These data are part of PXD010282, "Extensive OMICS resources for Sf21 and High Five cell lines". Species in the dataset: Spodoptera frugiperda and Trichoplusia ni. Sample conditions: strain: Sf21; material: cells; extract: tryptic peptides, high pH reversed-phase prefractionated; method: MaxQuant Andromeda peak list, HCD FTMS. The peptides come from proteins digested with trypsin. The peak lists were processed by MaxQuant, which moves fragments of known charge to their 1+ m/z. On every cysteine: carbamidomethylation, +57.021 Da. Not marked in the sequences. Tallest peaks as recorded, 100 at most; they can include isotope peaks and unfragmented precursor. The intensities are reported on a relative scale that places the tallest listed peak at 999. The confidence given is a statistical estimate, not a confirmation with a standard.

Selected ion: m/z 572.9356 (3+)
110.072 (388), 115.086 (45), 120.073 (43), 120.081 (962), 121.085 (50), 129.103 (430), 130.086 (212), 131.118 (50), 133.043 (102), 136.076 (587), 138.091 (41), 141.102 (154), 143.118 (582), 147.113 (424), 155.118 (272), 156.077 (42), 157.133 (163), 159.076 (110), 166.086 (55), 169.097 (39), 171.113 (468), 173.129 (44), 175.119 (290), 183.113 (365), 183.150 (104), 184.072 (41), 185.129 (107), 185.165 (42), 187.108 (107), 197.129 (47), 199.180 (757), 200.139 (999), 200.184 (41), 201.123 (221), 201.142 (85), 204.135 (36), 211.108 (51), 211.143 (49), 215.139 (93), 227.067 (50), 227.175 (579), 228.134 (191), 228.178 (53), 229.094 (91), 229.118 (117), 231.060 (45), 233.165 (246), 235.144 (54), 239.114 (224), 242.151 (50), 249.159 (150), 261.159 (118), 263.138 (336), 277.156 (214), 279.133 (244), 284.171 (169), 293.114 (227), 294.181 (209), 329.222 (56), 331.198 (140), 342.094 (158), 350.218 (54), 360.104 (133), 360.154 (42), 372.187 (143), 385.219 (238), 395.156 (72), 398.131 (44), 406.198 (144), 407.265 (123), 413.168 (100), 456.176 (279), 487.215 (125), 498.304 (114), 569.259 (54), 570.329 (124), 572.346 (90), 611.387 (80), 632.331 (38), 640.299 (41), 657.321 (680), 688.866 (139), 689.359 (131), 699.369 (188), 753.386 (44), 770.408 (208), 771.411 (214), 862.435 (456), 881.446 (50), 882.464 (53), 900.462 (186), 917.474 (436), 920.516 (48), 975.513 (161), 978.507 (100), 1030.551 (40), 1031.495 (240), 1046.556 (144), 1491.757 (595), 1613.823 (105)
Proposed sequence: NLEDDVMECLITHK
Reliability: 0.99
Elemental formula: C71H117N19O26S2
Theoretical neutral mass: 1715.7859 Da
Precursor mass error: -0.5 ppm
Share of listed intensity explained: 22%
Bonds covered: 9 of 13
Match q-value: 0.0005
Observed mass: 1715.785 Da
What each peak is: y1 147.113, y2 284.171, y3 385.219, y4 498.304, y5 611.387, y6 771.411, y7 900.462, y8 1031.495, b2 228.134, y1-18 129.103, y1-17 130.086, b2-17 211.108, a2 200.139, immonium H 110.072, immonium C(cam) 133.043, a2 isotope 201.142